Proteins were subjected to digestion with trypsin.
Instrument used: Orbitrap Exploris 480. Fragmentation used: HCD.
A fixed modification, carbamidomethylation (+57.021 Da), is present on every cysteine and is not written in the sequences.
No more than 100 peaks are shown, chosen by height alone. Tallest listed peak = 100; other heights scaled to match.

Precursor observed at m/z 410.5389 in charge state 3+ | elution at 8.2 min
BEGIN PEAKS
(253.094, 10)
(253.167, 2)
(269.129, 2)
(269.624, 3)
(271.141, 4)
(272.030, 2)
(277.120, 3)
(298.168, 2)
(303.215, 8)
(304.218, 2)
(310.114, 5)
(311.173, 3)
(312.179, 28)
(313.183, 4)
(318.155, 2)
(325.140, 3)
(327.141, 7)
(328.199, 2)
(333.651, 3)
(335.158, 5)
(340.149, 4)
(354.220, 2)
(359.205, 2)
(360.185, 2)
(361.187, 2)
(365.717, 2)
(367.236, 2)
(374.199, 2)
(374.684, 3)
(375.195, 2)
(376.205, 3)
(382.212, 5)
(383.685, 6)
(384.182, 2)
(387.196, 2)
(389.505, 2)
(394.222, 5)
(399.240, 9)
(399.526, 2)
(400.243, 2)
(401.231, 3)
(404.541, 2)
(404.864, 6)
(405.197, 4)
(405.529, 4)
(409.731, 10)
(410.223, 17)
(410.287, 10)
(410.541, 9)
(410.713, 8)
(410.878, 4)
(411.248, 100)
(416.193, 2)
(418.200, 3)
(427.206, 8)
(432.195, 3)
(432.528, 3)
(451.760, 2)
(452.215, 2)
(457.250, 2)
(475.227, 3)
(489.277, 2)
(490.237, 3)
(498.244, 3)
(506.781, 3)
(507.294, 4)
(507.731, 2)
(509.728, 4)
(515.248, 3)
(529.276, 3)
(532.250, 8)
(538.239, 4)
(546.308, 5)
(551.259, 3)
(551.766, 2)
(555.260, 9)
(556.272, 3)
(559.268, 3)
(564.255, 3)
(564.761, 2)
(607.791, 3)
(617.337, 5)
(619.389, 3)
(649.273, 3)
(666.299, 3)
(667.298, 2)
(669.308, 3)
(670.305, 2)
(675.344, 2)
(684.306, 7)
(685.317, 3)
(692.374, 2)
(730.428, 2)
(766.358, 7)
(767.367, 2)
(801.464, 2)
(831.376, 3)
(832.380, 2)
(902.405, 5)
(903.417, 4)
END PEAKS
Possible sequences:
#1 KAQAFEQDHR 99%
PTMs: none
Theoretical neutral mass: 1228.5949 Da
Mass error: -0.0 ppm
Bond coverage: 7 of 9
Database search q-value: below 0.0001
Assignments:
312.18	y2+
427.21	y3+
555.26	y4+
684.31	y5+
831.38	y6+
416.19	y6++
902.41	y7+
551.26	y9++
328.20	b3+
399.24	b4+
546.31	b5+
675.34	b6+
538.24	y4-NH3+
269.13	y4-H2O++
269.62	y4-NH3++
666.30	y5-H2O+
333.65	y5-H2O++
311.17	b3-NH3+
382.21	b4-NH3+
529.28	b5-NH3+
404.54	prec-H2O+++
404.86	prec-NH3+++
410.54	prec+++
271.14	int. AQA
313.18	y2+ isotope
400.24	b4+ isotope
405.20	prec-NH3+++ isotope
405.53	prec-NH3+++ 2nd isotope
410.88	prec+++ isotope
667.30	y5-H2O+ isotope
832.38	y6+ isotope